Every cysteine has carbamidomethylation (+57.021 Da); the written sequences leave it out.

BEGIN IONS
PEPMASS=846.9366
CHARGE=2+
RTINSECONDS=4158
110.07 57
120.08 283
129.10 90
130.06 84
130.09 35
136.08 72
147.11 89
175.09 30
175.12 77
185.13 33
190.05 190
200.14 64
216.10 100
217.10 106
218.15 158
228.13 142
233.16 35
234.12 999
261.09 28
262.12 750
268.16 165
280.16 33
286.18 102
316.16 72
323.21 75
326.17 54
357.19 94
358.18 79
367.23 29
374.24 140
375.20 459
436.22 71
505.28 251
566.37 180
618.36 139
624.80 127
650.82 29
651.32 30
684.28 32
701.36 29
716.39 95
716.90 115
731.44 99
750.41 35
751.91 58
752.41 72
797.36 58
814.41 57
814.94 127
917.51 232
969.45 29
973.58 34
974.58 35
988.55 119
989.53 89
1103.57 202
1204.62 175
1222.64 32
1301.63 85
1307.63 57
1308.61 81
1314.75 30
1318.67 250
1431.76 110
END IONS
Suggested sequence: NFINTN(deam)AADIIMGVAK
Match confidence: very strong
Modified residues: deamidation on N6; Formula: C74H121N19O24S; Theoretical neutral mass: 1691.8553 Da; Error: +2.0 ppm; Source protein: Enkurin (ENKUR, Q8TC29); Residues: 104-119; Protein's organism: Homo sapiens
What each peak is:
  234.12 a2
  262.12 b2
  375.20 b3
  120.08 imm(F)
  505.28 y5
  1318.67 y13
  917.51 y9
  1103.57 y11
  1204.62 y12
  218.15 y2
  228.13 internal-IN
  374.24 y4
  618.36 y6
  988.55 y10
  1431.76 y14
  216.10 internal-NT
  731.44 y7
  357.19 b3-H2O
  129.10 y1-H2O
  147.11 y1
  358.18 b3-NH3
  200.14 y2-H2O
  130.09 y1-NH3
  651.32 y13-NH3^2
  650.82 y13-H2O^2

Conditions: The origin of the sample is Homo sapiens. Sample conditions: material: ejaculated spermatozoa. The digesting enzyme was trypsin. Fragmented by HCD.